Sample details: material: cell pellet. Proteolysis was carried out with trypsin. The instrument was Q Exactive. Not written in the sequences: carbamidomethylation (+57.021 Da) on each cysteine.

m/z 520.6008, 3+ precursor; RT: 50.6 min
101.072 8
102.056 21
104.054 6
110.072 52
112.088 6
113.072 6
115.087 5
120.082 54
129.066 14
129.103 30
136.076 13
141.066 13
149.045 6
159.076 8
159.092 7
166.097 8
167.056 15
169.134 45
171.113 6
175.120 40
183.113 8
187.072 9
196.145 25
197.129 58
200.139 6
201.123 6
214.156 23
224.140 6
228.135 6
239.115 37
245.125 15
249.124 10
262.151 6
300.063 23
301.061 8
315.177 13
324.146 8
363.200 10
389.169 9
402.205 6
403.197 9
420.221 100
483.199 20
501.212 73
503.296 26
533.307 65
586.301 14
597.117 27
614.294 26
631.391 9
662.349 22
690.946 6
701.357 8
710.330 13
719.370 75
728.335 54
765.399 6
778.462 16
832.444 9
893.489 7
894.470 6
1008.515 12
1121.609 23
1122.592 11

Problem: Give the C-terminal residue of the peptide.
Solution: Arginine, R.

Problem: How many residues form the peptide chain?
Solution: Peptide length = 14 residues.

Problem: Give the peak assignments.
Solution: {"175.120": "y1", "262.151": "y2", "363.200": "y3", "420.221": "y4", "533.307": "y5", "662.349": "y6", "719.370": "y7", "239.115": "b2", "501.212": "b4", "614.294": "b5", "728.335": "b6", "245.125": "y2-NH3", "403.197": "y4-NH3", "701.357": "y7-H2O", "483.199": "b4-H2O", "710.330": "b6-H2O", "586.301": "a5", "141.066": "GT-H2O internal", "159.076": "GT internal", "171.113": "LG internal", "187.072": "GE internal", "200.139": "IN-CO internal", "228.135": "IN internal", "249.124": "TF internal", "102.056": "Imm-E", "110.072": "Imm-H", "112.088": "Imm-R-NH3", "120.082": "Imm-F"}

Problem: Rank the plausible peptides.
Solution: HTFDINLGEIGTSR [near certain]

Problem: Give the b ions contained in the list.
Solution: b2, b4, b5 and b6.